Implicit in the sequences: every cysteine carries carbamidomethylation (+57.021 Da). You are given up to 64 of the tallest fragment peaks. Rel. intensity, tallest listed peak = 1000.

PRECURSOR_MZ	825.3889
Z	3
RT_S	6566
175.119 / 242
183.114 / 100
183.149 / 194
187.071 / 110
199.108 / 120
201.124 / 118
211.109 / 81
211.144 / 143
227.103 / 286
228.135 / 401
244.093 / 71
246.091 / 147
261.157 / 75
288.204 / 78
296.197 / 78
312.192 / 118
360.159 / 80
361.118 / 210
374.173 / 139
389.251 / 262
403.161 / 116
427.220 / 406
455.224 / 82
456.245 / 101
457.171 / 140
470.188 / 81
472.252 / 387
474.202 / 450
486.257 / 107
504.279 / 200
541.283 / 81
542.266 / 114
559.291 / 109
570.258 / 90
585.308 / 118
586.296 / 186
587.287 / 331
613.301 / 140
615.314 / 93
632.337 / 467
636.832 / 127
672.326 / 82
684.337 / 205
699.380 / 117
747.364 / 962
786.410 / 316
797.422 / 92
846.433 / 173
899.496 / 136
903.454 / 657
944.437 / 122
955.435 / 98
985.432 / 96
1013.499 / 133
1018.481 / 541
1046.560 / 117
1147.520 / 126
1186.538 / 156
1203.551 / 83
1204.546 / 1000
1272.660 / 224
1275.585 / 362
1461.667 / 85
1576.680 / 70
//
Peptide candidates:
1. LNMDLPITDWAGEDGVDQDTIR (99%)
Mods: none | Elemental formula: C105H164N28O39S | Monoisotopic mass: 2473.1431 Da | Precursor error: +0.7 ppm | Backbone bonds with an ion: 19 of 21 | Source protein: Protein translocase subunit SecA (secA, A1B592) | Position in protein: 709-730 | Organism: Paracoccus denitrificans | Precursor neutral mass: 2473.145 Da
Labelled peaks: 175.119 y1 | 183.149 internal LP-28 | 187.071 internal GE | 211.109 b2-17 | 211.144 internal LP | 228.135 b2 | 244.093 internal DQ | 246.091 internal NM | 288.204 y2 | 312.192 internal PIT | 360.159 internal MDL | 361.118 internal NMD | 389.251 y3 | 403.161 internal TDW | 427.220 internal PITD | 457.171 b4-17 | 474.202 b4 | 504.279 y4 | 559.291 a5 | 570.258 b5-17 | 587.287 b5 | 613.301 internal PITDW | 615.314 y5-17 | 632.337 y5 | 684.337 b6 | 747.364 y6 | 797.422 b7 | 846.433 y7 | 903.454 y8 | 944.437 y17(2+) | 1013.499 b9 | 1018.481 y9 | 1147.520 y10 | 1186.538 y11-18 | 1204.546 y11 | 1275.585 y12 | 1461.667 y13 | 1576.680 y14
Another precursor seems to contribute: ISIGDPEDQFTPEFLSLNPNNK, 3+, precursor 825.74. Ions: 201.124 b2 | 261.157 y2 | 472.252 y4 | 486.257 b5 | 586.296 y5 | 699.380 y6 | 786.410 y7 | 899.496 y8 | 955.435 b9 | 1046.560 y9 | 1203.551 b11 | 1272.660 y11

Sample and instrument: The origin of the sample is Paracoccus denitrificans PD1222. The sample: strain: PD1222; material: cells; time: mid-exponential phase; extract: SDS lysate, tryptic peptides (SP3). Proteins were proteolysed with trypsin. Spectrometer: Q Exactive.